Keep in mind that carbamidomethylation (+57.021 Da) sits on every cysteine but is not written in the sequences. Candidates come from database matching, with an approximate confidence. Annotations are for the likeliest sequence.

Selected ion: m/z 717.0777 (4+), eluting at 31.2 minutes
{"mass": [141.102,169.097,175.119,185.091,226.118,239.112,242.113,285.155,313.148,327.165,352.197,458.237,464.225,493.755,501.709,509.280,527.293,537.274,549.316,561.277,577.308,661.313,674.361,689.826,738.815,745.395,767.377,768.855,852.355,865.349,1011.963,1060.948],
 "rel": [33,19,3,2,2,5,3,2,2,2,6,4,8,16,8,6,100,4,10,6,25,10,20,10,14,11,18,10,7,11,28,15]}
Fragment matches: 175.119 = y1, 527.293 = y5, 865.349 = y9, 501.709 = y10++, 738.815 = y16++, 1060.948 = y24++, 169.097 = b2, 745.395 = b7, 493.755 = b10++, 509.280 = y5-H2O, 661.313 = y15-H3PO4++, 689.826 = y16-H3PO4++, 768.855 = y18-H3PO4++, 852.355 = y19-H2O++, 1011.963 = y24-H3PO4++, 141.102 = a2, 185.091 = internal-PS, 226.118 = internal-PQ, 239.112 = internal-TH, 242.113 = internal-PSG, 313.148 = internal-PSGA, 327.165 = internal-PQT, 352.197 = internal-THL, 464.225 = internal-PQTH, 561.277 = internal-PPQTH, 577.308 = internal-PQTHL, 674.361 = internal-PPQTHL
Top candidate: APPQTHLPSGASSGTGSASATHGGGS[+79.9663]PPGTR
Assignment confidence: 90%
Modifications: phosphorylation on S26
Molecular formula: C114H182N39O46P
Calculated mass: 2864.2839 Da
Mass error: -0.8 ppm
Bonds covered: 8 of 30
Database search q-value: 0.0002
Protein match: Large proline-rich protein BAG6 (BAG6, P46379)
Organism: Homo sapiens
Order not shown by the fragments: A1-P2, P3-L7, P8-G10, A11-T15, G16-T21, G23-S26, P27-T30

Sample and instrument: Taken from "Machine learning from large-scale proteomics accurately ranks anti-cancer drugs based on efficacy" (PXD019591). Species of origin: Homo sapiens. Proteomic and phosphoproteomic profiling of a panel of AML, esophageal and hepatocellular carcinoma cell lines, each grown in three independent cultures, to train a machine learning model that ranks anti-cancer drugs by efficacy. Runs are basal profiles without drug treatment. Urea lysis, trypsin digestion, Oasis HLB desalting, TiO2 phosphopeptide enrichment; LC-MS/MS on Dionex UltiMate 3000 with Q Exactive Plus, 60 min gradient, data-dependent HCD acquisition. The sample: material: cancer cell line. Proteins were digested with trypsin. Instrument used: Q Exactive Plus.